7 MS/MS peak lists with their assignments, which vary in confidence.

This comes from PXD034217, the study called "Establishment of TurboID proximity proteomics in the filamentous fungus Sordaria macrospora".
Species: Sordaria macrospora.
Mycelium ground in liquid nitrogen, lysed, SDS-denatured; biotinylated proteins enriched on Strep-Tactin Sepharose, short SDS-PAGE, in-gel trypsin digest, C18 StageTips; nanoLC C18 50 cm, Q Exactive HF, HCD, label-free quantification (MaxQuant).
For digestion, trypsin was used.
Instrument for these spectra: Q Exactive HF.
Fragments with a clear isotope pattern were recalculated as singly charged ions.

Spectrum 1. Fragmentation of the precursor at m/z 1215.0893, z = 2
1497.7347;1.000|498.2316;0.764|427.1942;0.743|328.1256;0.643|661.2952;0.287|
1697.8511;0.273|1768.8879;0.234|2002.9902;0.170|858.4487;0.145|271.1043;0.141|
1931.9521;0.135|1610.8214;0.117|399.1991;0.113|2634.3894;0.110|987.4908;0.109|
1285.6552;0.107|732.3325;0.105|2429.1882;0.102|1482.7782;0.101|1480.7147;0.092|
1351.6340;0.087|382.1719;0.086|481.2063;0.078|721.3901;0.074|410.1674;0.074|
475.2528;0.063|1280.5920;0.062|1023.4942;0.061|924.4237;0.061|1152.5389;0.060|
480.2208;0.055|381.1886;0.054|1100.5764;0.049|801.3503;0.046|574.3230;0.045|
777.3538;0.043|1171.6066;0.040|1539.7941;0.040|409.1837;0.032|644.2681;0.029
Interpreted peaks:
475.2528,y(4)+
574.3230,y(5)+
721.3901,y(6)+
858.4487,y(7)+
987.4908,y(8)+
1100.5764,y(9)+
1171.6066,y(10)+
1285.6552,y(11)+
1497.7347,y(13)+
1610.8214,y(14)+
1697.8511,y(15)+
1768.8879,y(16)+
1931.9521,y(17)+
2002.9902,y(18)+
271.1043,b(3)+
328.1256,b(4)+
427.1942,b(5)+
498.2316,b(6)+
661.2952,b(7)+
732.3325,b(8)+
1480.7147,y(13)-NH3+
409.1837,b(5)-H2O+
410.1674,b(5)-NH3+
480.2208,b(6)-H2O+
481.2063,b(6)-NH3+
644.2681,b(7)-NH3+
801.3503,b(9)-H2O+
399.1991,a(5)+
2429.1882,parent+
First choice: [Formyl]-GANGVAYASLPDNAIEHFVEQAK
How sure: 85%

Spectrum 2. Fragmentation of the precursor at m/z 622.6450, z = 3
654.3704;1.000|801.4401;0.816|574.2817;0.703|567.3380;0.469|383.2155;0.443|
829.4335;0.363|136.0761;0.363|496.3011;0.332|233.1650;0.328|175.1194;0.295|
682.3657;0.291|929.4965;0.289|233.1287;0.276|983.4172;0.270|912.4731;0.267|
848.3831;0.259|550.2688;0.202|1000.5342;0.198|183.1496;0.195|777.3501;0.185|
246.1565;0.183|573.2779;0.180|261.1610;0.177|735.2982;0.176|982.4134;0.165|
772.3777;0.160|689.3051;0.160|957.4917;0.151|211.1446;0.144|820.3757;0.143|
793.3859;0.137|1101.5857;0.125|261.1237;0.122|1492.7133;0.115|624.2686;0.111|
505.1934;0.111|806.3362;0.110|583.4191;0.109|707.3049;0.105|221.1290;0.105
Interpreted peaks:
175.1194,y(1)+
246.1565,y(2)+
383.2155,y(3)+
496.3011,y(4)+
567.3380,y(5)+
654.3704,y(6)+
801.4401,y(7)+
929.4965,y(8)+
1000.5342,y(9)+
1101.5857,y(10)+
1492.7133,y(13)+
211.1446,b(2)+
912.4731,y(8)-NH3+
848.3831,b(7)-H2O+
183.1496,a(2)+
233.1287,internal-PY-CO
261.1237,internal-PY
505.1934,internal-PYS[Formyl]E
136.0761,Imm-Y
First choice: LPYS[Formyl]EFTAQFSALHAR
How sure: 75%
Competing matches: [Formyl]-LPYSEFTAQFSALHAR (confidence 5%)
The site of the modification is ambiguous.

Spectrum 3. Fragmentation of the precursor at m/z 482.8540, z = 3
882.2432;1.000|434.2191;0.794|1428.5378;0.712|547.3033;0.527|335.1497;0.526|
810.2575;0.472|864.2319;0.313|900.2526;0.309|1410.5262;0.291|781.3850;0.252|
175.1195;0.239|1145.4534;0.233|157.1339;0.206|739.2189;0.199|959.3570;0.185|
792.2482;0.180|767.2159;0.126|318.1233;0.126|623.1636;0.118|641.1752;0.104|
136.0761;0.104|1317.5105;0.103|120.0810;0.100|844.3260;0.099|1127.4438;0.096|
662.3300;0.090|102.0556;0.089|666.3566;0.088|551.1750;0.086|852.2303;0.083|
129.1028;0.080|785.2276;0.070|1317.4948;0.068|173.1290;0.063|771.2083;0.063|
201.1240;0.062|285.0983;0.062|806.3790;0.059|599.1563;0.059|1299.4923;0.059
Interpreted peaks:
175.1195,y(1)+
335.1497,y(2)+
434.2191,y(3)+
547.3033,y(4)+
662.3300,y(5)+
806.3790,y(7)+
959.3570,y(8)+
1145.4534,y(10)+
1317.5105,y(12)+
641.1752,b(6)+
785.2276,b(8)+
900.2526,b(9)+
318.1233,y(2)-NH3+
1127.4438,y(10)-H2O+
1299.4923,y(12)-H2O+
623.1636,b(6)-H2O+
767.2159,b(8)-H2O+
882.2432,b(9)-H2O+
102.0556,a(1)+
First choice: EGDSVDGSDLVC[Carbamidomethyl]R, carrying a calcium ion in place of two protons (+37.947 Da) at an undetermined site
How sure: 90%

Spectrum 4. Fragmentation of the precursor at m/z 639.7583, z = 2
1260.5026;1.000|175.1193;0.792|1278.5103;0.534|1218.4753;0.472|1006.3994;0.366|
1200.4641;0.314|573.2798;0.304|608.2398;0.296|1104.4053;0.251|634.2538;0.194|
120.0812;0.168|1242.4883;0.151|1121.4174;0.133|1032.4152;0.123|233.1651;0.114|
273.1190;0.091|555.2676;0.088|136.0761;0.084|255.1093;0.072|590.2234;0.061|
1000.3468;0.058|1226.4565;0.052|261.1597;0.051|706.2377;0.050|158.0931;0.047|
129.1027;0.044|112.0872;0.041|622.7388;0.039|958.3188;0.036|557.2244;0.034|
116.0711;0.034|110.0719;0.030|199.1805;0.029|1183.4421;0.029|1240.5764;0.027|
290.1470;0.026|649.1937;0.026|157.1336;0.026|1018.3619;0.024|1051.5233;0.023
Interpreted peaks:
175.1193,y(1)+
290.1470,y(2)+
573.2798,y(4)+
1018.3619,y(7)+
261.1597,b(2)+
706.2377,b(5)+
1104.4053,b(8)+
158.0931,y(1)-NH3+
273.1190,y(2)-NH3+
555.2676,y(4)-H2O+
1000.3468,y(7)-H2O+
557.2244,y(8)-H2O++
233.1651,a(2)+
1278.5103,parent+
112.0872,Imm-R-NH3
120.0812,Imm-F
136.0761,Imm-Y
First choice: FLYEDPWDR with a calcium ion in place of two protons (+37.947 Da); the site is not settled
How sure: 90%

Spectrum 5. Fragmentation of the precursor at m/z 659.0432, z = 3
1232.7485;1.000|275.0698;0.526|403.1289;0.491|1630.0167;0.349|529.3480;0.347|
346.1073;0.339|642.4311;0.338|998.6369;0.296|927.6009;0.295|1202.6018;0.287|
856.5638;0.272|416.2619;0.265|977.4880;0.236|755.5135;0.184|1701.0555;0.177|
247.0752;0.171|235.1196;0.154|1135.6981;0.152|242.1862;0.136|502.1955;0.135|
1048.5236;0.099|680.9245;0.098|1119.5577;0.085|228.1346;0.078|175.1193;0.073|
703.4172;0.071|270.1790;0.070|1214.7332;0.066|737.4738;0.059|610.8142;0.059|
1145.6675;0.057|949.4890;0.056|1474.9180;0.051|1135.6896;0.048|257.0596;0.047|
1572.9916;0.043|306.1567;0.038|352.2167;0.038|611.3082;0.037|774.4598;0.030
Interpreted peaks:
175.1193,y(1)+
416.2619,y(4)+
529.3480,y(5)+
642.4311,y(6)+
755.5135,y(7)+
856.5638,y(8)+
927.6009,y(9)+
998.6369,y(10)+
1135.6981,y(11)+
1232.7485,y(12)+
680.9245,y(13)++
737.4738,y(14)++
1572.9916,y(15)+
1630.0167,y(16)+
1701.0555,y(17)+
275.0698,b(2)+
346.1073,b(3)+
403.1289,b(4)+
502.1955,b(5)+
977.4880,b(9)+
1048.5236,b(10)+
1119.5577,b(11)+
610.8142,b(12)++
1214.7332,y(12)-H2O+
257.0596,b(2)-H2O+
1202.6018,b(12)-H2O+
247.0752,a(2)+
949.4890,a(9)+
228.1346,internal-AGV
235.1196,internal-PH
242.1862,internal-LK
270.1790,internal-GVL
306.1567,internal-PHA
First choice: [Formyl]-DMAGVLKPHAATLLIGAIR
How sure: 90%

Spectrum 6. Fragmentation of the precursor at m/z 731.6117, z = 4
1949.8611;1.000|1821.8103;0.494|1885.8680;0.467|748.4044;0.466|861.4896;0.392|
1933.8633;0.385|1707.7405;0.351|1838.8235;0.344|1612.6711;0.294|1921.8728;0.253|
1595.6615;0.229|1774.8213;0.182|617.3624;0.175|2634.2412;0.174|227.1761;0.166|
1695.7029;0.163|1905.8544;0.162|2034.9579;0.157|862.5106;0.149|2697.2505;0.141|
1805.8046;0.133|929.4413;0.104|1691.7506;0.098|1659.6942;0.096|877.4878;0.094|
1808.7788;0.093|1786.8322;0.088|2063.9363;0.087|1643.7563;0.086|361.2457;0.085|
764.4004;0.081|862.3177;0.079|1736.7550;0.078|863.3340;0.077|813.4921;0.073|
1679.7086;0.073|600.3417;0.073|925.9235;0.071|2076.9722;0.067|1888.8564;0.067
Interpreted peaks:
361.2457,y(3)+
617.3624,y(5)+
748.4044,y(6)+
861.4896,y(7)+
1736.7550,y(14)+
2076.9722,y(17)+
2697.2505,y(22)+
227.1761,b(2)+
1707.7405,b(14)+
1821.8103,b(15)+
1949.8611,b(16)+
600.3417,y(5)-NH3+
1643.7563,b(14)-CH4SO+
1885.8680,b(16)-CH4SO+
1921.8728,a(16)+
First choice: LLYDTLQNILM[Oxidation]GYDNQIIMQQTLK with a calcium ion in place of two protons (+37.947 Da); the site is not settled
How sure: 40%

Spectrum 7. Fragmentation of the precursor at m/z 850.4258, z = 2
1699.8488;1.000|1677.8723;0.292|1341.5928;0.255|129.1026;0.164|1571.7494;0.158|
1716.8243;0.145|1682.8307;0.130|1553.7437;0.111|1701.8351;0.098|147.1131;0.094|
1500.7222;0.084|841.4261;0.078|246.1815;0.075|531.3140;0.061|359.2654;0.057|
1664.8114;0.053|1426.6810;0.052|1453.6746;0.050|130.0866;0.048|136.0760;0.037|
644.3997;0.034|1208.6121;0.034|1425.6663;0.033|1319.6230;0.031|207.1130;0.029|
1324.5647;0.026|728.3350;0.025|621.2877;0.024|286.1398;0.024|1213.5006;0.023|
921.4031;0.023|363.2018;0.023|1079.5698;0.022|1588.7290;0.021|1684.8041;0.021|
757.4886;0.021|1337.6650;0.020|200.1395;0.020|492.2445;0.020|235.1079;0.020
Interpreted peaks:
147.1131,y(1)+
246.1815,y(2)+
359.2654,y(3)+
531.3140,y(5)+
644.3997,y(6)+
757.4886,y(7)+
1079.5698,y(10)+
1208.6121,y(11)+
1337.6650,y(12)+
1500.7222,y(13)+
1571.7494,y(14)+
200.1395,b(2)+
363.2018,b(3)+
492.2445,b(4)+
621.2877,b(5)+
1341.5928,b(12)+
1553.7437,b(14)+
129.1026,y(1)-H2O+
130.0866,y(1)-NH3+
1324.5647,b(12)-NH3+
841.4261,parent-H2O++
1699.8488,parent+
286.1398,internal-LGD
136.0760,Imm-Y
First choice: KAYEEANDLLGDIVK with a sodium ion in place of a proton (+21.982 Da) (unlocalised)
How sure: 90%